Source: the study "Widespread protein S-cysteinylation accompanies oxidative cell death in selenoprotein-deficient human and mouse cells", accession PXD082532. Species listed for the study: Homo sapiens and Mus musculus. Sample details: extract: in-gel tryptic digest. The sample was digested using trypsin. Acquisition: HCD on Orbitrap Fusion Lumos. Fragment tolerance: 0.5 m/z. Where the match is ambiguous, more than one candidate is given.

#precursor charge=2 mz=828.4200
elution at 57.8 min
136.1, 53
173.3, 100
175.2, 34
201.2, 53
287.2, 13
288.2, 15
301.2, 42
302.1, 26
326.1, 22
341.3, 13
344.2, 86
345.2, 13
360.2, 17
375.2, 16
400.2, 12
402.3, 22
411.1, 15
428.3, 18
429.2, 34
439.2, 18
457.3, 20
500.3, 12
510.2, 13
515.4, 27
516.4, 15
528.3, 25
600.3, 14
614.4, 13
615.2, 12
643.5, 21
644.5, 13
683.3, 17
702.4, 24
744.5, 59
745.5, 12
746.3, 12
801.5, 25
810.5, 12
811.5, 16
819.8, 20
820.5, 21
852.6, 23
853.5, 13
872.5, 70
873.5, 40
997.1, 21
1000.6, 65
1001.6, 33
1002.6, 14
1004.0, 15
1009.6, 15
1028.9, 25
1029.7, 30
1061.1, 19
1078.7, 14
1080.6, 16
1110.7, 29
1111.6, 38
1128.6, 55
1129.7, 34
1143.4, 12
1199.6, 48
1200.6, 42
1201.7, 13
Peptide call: [Acetyl]-EDGLAQQQTQLNLR
Confidence in the match: likely, 75%
Measured neutral mass: 1654.825 Da
Peak assignments:
175.2 → y1
288.2 → y2
402.3 → y3
515.4 → y4
643.5 → y5
744.5 → y6
872.5 → y7
1000.6 → y8
1128.6 → y9
1199.6 → y10
600.3 → y10(2+)
287.2 → b2
344.2 → b3
457.3 → b4
528.3 → b5
326.1 → b3-H2O
439.2 → b4-H2O
510.2 → b5-H2O
429.2 → a4
500.3 → a5
745.5 → y6 13C
873.5 → y7 13C
1001.6 → y8 13C
1129.7 → y9 13C
1200.6 → y10 13C